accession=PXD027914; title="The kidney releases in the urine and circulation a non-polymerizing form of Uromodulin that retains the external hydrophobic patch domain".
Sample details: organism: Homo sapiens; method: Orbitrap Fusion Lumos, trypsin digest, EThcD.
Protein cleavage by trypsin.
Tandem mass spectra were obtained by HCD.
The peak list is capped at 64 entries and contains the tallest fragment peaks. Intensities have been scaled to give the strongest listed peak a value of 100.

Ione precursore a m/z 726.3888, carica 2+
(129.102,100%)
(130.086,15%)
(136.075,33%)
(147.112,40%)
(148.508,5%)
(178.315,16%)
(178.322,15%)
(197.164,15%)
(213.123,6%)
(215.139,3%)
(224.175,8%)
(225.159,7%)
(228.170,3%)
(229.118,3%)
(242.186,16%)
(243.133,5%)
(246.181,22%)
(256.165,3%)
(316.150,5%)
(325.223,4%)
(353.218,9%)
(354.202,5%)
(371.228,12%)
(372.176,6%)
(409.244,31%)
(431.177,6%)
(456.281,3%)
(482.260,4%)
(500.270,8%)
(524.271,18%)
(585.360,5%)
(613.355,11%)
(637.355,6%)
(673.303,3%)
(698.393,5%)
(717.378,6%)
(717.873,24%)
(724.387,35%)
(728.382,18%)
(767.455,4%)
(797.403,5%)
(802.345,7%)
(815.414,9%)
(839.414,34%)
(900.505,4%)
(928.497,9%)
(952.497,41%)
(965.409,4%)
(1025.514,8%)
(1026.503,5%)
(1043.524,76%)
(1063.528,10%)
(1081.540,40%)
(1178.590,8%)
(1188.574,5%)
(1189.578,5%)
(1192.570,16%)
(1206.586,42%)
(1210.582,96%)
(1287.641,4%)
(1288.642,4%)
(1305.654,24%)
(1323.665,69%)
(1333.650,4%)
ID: KLEELDSLDYVK - 0.50; or KLEEIDSLDYVK - 0.50
Measured neutral mass: 1450.763 Da
Peaks accounted for, assuming the first:
| m/z | ion |
|---|---|
| 129.102 | y1-H2O |
| 130.086 | y1-NH3 |
| 136.075 | imm. Y |
| 147.112 | y1 |
| 215.139 | int. LE-CO |
| 224.175 | b2-H2O |
| 225.159 | b2-NH3 |
| 228.170 | y2-H2O |
| 229.118 | int. LD |
| 242.186 | b2 |
| 243.133 | int. LE |
| 246.181 | y2 |
| 316.150 | int. LDS |
| 353.218 | b3-H2O |
| 354.202 | b3-NH3 |
| 371.228 | b3 |
| 372.176 | int. LEE |
| 409.244 | y3 |
| 431.177 | int. DSLD |
| 482.260 | b4-H2O |
| 500.270 | b4 |
| 524.271 | y4 |
| 585.360 | a5 |
| 613.355 | b5 |
| 637.355 | y5 |
| 717.378 | precursor-H2O^2 |
| 717.873 | precursor-NH3^2 |
| 724.387 | y6 |
| 728.382 | b6 |
| 797.403 | b7-H2O |
| 815.414 | b7 |
| 839.414 | y7 |
| 900.505 | a8 |
| 928.497 | b8 |
| 952.497 | y8 |
| 1025.514 | b9-H2O |
| 1026.503 | b9-NH3 |
| 1043.524 | b9 |
| 1063.528 | y9-H2O |
| 1081.540 | y9 |
| 1178.590 | a10 |
| 1188.574 | b10-H2O |
| 1189.578 | b10-H2O M+1 |
| 1192.570 | y10-H2O |
| 1206.586 | b10 |
| 1210.582 | y10 |
| 1287.641 | b11-H2O |
| 1288.642 | b11-H2O M+1 |
| 1305.654 | b11 |
| 1323.665 | y11 |